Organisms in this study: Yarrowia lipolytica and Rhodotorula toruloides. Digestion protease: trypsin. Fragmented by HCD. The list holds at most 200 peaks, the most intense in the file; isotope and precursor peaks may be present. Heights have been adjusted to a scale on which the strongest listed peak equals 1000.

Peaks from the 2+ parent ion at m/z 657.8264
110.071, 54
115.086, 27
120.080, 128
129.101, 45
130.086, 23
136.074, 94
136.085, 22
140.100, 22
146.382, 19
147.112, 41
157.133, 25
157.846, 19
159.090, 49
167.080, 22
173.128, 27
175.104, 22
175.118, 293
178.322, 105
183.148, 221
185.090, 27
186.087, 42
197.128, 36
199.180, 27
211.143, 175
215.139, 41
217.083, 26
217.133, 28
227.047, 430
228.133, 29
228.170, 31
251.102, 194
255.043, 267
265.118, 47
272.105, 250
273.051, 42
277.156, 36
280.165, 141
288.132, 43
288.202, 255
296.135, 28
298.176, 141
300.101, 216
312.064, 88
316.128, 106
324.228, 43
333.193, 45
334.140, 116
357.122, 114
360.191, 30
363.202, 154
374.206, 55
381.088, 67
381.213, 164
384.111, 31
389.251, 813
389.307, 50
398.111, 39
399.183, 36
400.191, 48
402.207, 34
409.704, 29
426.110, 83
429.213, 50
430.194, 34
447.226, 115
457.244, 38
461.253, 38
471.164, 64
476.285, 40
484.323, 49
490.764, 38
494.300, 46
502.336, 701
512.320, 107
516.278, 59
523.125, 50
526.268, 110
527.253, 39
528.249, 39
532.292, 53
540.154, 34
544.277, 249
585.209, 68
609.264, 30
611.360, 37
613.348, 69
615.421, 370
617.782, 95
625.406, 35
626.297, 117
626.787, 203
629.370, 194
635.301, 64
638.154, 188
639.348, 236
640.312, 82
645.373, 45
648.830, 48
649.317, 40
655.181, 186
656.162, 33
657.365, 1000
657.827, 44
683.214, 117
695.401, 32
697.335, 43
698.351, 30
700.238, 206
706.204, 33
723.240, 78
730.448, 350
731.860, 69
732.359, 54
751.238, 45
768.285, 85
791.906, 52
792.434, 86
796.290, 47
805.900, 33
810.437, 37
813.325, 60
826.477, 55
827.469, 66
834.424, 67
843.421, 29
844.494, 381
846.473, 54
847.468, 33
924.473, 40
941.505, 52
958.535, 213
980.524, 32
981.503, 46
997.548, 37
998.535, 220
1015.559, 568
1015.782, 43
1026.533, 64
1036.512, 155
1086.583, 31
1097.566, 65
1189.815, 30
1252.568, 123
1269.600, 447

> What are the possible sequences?
#1 C(+125.05)AGNNDILTLR, secure, 99%

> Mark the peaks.
175.118 y1, 197.128 internal LT-H2O, 215.139 internal LT, 272.105 a2, 288.202 y2, 300.101 b2, 357.122 b3, 389.251 y3, 471.164 b4, 484.323 y4-H2O, 502.336 y4, 585.209 b5, 615.421 y5, 648.830 parent-H2O++, 649.317 parent-NH3++, 657.827 parent++, 683.214 b6-NH3, 700.238 b6, 730.448 y6, 796.290 b7-NH3, 813.325 b7, 826.477 y7-H2O, 827.469 y7-NH3, 844.494 y7, 941.505 y8-NH3, 958.535 y8, 997.548 y9-H2O, 998.535 y9-NH3, 1015.559 y9, 1086.583 y10